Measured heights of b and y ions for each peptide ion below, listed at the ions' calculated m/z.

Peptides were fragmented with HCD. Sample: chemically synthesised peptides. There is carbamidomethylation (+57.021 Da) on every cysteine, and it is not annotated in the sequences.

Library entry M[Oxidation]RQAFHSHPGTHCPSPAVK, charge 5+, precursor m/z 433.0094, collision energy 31
147.113:49.2 [y1]
207.639:6.4 [y4++]
216.605:4.6 [b3++]
246.181:40.2 [y2]
299.682:12.7 [y6++]
317.218:19.8 [y3]
384.194:4.2 [y11+++]
394.187:12.9 [b6++]
414.271:100.0 [y4]
432.202:16.5 [b3]
437.703:5.6 [b7++]
468.551:11.8 [b12+++]
501.303:20.2 [y5]
503.239:17.5 [b4]
506.233:17.2 [b8++]
521.895:4.7 [b13+++]
527.261:4.1 [y10++]
583.256:14.0 [b15+++]
583.270:14.0 [b10++]
598.356:44.5 [y6]
633.793:17.2 [b11++]
650.308:11.4 [b5]
702.323:17.6 [b12++]
758.387:3.5 [y7]
787.367:6.3 [b6]
874.381:16.5 [b15++]
874.399:16.5 [b7]

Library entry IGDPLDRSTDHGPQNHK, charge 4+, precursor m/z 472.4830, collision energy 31
147.113:7.9 [y1]
171.113:5.8 [b2]
284.172:3.4 [y2]
286.140:4.7 [b3]
312.167:2.6 [y5++]
340.677:10.3 [y6++]
398.215:1.6 [y3]
409.207:12.9 [y7++]
426.210:0.5 [y11+++]
466.720:0.5 [y8++]
502.247:1.5 [y13+++]
517.244:2.2 [y9++]
526.273:0.5 [y4]
534.597:100.0 [y14+++]
560.760:0.5 [y10++]
572.940:9.8 [y15+++]
580.940:1.7 [b16+++]
591.947:65.1 [y16+++]
623.326:11.3 [y5]
638.811:4.1 [y11++]
680.347:19.1 [y6]
696.324:3.2 [y12++]
752.866:5.4 [y13++]
801.393:13.8 [y14++]
817.406:3.3 [y7]

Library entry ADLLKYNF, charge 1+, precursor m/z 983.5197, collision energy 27
280.129:1.8 [y2]
300.155:100.0 [b3]
413.239:47.6 [b4]
443.193:2.4 [y3]
541.334:13.5 [b5]
571.287:51.8 [y4]
684.372:12.6 [y5]
704.398:68.0 [b6]
797.456:11.6 [y6]
818.441:25.3 [b7]

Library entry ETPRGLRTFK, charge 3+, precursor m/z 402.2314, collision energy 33
147.113:33.3 [y1]
231.098:4.8 [b2]
294.181:4.8 [y2]
361.221:3.2 [y6++]
395.229:4.8 [y3]
405.733:11.0 [b7++]
439.272:4.5 [y7++]
456.257:12.3 [b8++]
487.798:100.0 [y8++]
529.791:51.4 [b9++]
538.322:30.4 [y9++]
721.436:11.8 [y6]

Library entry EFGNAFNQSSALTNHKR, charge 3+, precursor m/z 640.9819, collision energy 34
175.119:98.2 [y1]
303.214:21.9 [y2]
507.278:41.0 [y9++]
554.316:22.6 [y4]
571.307:23.7 [y10++]
628.329:67.3 [y11++]
655.363:71.4 [y5]
701.863:77.7 [y12++]
737.381:38.7 [y13++]
768.448:44.1 [y6]
794.403:17.4 [y14++]
822.914:26.4 [y15++]
839.485:51.6 [y7]
896.448:16.8 [y16++]
926.517:58.8 [y8]
1013.549:100.0 [y9]
1141.607:24.4 [y10]
1255.650:27.0 [y11]

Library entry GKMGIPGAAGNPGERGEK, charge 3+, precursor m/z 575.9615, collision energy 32
147.113:1.6 [y1]
186.124:14.3 [b2]
245.143:0.4 [y4++]
317.164:4.8 [b3]
356.694:1.3 [b8++]
374.186:3.2 [b4]
386.701:14.2 [y7++]
392.213:0.5 [b9++]
443.723:1.7 [y8++]
472.233:1.4 [y9++]
487.270:12.5 [b5]
489.278:1.4 [y4]
507.752:2.3 [y10++]
543.270:3.2 [y11++]
571.781:4.1 [y12++]
618.321:0.6 [y5]
620.307:100.0 [y13++]
641.344:1.4 [b7]
675.342:3.2 [y6]
676.849:3.2 [y14++]
705.360:8.3 [y15++]
712.381:3.5 [b8]
770.880:12.3 [y16++]
772.395:26.1 [y7]
783.418:0.7 [b9]
840.440:3.0 [b10]
886.438:3.8 [y8]
943.459:7.7 [y9]
954.483:2.3 [b11]
1014.496:4.8 [y10]
1085.533:1.9 [y11]
1142.555:3.5 [y12]
1239.608:4.9 [y13]

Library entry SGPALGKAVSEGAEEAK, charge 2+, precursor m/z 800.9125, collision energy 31
147.113:15.7 [y1]
218.150:32.4 [y2]
242.114:24.6 [b3]
313.151:53.3 [b4]
347.193:11.8 [y3]
426.235:39.9 [b5]
476.235:9.2 [y4]
483.256:8.9 [b6]
527.780:2.6 [b12++]
547.272:3.2 [y5]
559.788:3.1 [y11++]
563.299:5.1 [b13++]
588.299:6.5 [y12++]
604.294:19.8 [y6]
611.351:11.8 [b7]
627.820:5.0 [b14++]
644.841:16.3 [y13++]
682.388:22.1 [b8]
692.341:6.1 [b15++]
727.860:2.6 [b16++]
728.886:54.6 [y15++]
733.336:9.1 [y7]
757.396:14.2 [y16++]
781.457:23.4 [b9]
820.368:45.1 [y8]
868.489:4.7 [b10]
919.437:31.8 [y9]
990.474:64.4 [y10]
997.531:7.0 [b11]
1054.553:2.8 [b12]
1118.569:24.0 [y11]
1125.590:6.8 [b13]
1175.590:100.0 [y12]
1254.632:8.6 [b14]
1288.674:17.7 [y13]
1359.711:5.4 [y14]
1383.675:9.7 [b15]
1454.712:5.3 [b16]

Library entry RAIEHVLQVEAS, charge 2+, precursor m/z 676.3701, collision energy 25
106.050:0.8 [y1]
177.087:3.2 [y2]
306.130:3.3 [y3]
353.703:7.6 [b6++]
405.198:4.0 [y4]
410.245:9.4 [b7++]
470.272:6.0 [b4]
474.275:83.1 [b8++]
523.809:48.2 [b9++]
533.257:4.2 [y5]
588.330:100.0 [b10++]
607.331:8.2 [b5]
623.849:56.7 [b11++]
646.341:2.8 [y6]
706.399:16.8 [b6]
745.409:0.4 [y7]
819.484:19.2 [b7]
882.468:2.2 [y8]
947.542:11.7 [b8]
1011.511:0.7 [y9]
1046.611:6.6 [b9]
1175.653:1.9 [b10]

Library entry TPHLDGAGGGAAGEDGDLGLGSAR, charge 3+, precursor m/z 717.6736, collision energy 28
175.119:20.9 [y1]
199.108:8.9 [b2]
333.188:11.0 [y3]
390.210:59.9 [y4]
432.204:17.2 [b10++]
467.723:33.4 [b11++]
503.241:17.8 [b12++]
531.752:12.2 [b13++]
560.315:100.0 [y6]
573.773:9.1 [y12++]
596.273:9.0 [b14++]
609.291:13.3 [y13++]
673.399:42.7 [y7]
692.336:13.1 [b7]
739.811:25.7 [b17++]
788.426:20.8 [y8]
845.448:52.0 [y9]
863.401:37.4 [b10]
934.438:53.9 [b11]
960.474:64.9 [y10]
1005.475:33.4 [b12]
1062.496:12.9 [b13]
1089.517:20.8 [y11]
1146.539:40.8 [y12]
1217.576:10.3 [y13]